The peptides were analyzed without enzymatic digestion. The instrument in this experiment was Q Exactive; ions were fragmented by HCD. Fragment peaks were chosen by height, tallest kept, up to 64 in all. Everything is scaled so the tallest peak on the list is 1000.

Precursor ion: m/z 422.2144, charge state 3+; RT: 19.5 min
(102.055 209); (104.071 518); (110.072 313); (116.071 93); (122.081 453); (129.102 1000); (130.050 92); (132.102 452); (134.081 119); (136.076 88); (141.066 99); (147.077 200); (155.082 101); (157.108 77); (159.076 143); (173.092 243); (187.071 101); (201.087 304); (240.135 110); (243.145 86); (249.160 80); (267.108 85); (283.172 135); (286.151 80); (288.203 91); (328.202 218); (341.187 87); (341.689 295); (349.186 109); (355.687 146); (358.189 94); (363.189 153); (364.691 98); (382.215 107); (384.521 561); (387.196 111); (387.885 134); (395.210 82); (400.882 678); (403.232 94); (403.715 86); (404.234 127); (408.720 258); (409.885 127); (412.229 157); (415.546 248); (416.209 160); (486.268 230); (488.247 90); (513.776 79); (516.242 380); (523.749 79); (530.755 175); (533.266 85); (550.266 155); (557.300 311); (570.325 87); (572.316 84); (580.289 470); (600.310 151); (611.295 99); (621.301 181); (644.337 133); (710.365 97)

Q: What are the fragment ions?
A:
  102.055 imm. E
  132.102 y(1)
  286.151 b(2)
  288.203 y(2)
  349.186 b(6)-H2O²⁺
  358.189 b(6)²⁺
  387.196 b(3)
  400.882 prec-CH4SO³⁺
  403.232 y(3)
  416.209 prec-H2O³⁺
  486.268 y(4)-CH4SO
  488.247 a(4)
  516.242 b(4)
  550.266 y(4)
  557.300 y(5)-CH4SO
  621.301 y(5)
  644.337 b(5)

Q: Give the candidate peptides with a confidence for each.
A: RETEKAM(ox)DRL (99%)